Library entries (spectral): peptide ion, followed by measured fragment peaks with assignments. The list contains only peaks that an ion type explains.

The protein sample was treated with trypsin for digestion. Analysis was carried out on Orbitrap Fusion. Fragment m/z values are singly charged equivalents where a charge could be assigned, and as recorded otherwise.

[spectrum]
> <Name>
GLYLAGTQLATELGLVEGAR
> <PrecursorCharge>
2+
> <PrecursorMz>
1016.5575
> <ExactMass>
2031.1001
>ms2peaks
136.0757 = 9999 <imm(Y)>; 303.1758 = 1996 <y3>; 334.1763 = 4926 <b3>; 432.2233 = 1214 <y4>; 531.2921 = 1266 <y5>; 701.4001 = 2824 <y7>
814.4782 = 2462 <y8>; 1044.5586 = 1965 <y10>; 1115.5985 = 7944 <y11>; 1228.6749 = 1848 <y12>; 1356.7428 = 1196 <y13>; 1514.8051 = 5595 <y15>
Confidence: 99%

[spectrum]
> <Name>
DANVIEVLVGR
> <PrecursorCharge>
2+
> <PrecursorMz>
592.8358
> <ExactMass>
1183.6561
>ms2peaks
159.0768 = 2705 <a2>; 175.1197 = 1113 <y1>; 187.0713 = 3313 <b2>; 232.1408 = 1184 <y2>; 301.1143 = 6381 <b3>; 331.2066 = 609 <y3>
372.1895 = 1061 <a4>; 400.1842 = 1232 <b4>; 444.2917 = 1173 <y4>; 543.3621 = 2608 <y5>; 672.4043 = 6325 <y6>; 785.4873 = 9999 <y7>
884.5569 = 1772 <y8>
Confidence: 99%